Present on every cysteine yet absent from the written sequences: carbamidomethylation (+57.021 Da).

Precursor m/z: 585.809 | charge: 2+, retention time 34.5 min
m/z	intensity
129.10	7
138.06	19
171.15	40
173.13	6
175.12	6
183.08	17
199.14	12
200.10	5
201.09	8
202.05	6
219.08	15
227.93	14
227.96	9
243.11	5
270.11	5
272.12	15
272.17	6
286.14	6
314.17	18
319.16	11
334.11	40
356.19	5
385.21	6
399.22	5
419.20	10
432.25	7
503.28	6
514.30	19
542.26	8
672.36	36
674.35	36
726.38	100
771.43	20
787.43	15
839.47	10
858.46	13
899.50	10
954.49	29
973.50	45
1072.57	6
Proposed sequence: (ac)-SAAQVGGVFHR
P(correct): 90%
Runners-up: none close
PTMs: acetylation on the N-terminus; Formula: C51H79N17O15; Calculated monoisotopic mass: 1169.5942 Da; Share of listed intensity explained: 16%; Backbone bonds with an ion: 5 of 10; Taxon: Heterocephalus glaber; Measured neutral mass: 1169.603 Da
Assigned peaks: 175.12 is y1 | 672.36 is y6 | 771.43 is y7 | 201.09 is b2 | 272.12 is b3 | 183.08 is b2-H2O
Apparently also in the isolation window: AM(ox)DIPDELPR (2+, m/z 586.78): 219.08 is b2 | 272.17 is y2 | 334.11 is b3 | 514.30 is y4 | 726.38 is y6 | 839.47 is y7 | 954.49 is y8

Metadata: The study's record names Mus musculus and Heterocephalus glaber. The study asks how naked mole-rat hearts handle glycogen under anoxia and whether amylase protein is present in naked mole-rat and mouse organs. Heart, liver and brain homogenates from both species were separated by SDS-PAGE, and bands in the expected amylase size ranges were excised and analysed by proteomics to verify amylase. Recorded for this sample: extract: in-gel tryptic digest. The protein sample was treated with trypsin for digestion. Recorded with HCD fragmentation (instrument: Orbitrap Exploris 480).